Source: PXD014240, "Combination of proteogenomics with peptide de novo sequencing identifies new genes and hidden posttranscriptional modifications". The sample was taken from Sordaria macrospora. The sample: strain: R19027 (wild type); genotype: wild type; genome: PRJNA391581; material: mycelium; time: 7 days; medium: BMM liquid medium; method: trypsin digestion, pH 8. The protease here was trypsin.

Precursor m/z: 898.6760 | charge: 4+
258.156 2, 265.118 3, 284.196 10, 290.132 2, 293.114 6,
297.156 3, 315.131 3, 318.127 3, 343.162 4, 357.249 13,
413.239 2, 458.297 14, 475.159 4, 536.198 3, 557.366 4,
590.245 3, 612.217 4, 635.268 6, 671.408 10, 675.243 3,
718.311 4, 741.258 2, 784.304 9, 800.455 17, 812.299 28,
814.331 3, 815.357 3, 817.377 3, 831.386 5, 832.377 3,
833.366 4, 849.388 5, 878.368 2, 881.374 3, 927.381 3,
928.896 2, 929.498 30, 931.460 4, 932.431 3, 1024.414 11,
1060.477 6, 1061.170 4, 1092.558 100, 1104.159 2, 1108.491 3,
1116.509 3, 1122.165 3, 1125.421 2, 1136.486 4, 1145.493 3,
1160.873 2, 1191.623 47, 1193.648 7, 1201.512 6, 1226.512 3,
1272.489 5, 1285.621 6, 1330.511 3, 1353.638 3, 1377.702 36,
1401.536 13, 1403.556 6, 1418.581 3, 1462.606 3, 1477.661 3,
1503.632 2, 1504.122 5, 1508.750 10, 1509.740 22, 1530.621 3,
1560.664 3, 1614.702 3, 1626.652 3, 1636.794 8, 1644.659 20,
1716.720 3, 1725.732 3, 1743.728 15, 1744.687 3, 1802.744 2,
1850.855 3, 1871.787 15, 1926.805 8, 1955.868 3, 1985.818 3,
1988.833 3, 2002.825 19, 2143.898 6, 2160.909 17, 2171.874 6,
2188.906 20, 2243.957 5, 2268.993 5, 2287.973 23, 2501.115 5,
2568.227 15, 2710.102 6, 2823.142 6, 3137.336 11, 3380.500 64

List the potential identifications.
LVAENC(+57.02)AEHPDTFEKDVQMWVYEENVTLPK
Conf.: 99%

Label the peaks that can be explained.
b3 (284.196); internal-AEN (315.131); internal-DVQ (343.162); y3 (357.249); b4 (413.239); y4 (458.297); internal-AENC(+57.02) (475.159); internal-YEEN (536.198); y5 (557.366); internal-PDTFE (590.245); y6 (671.408); y7 (800.455); b16^2 (928.896); y8 (929.498); y26^3 (1060.477); y9 (1092.558); y10 (1191.623); y11 (1377.702); y12 (1508.750); y13 (1636.794); b17 (1955.868); y21 (2568.227)

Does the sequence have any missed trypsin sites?
1, namely after K15.

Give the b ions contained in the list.
b3, b4, b16 and b17.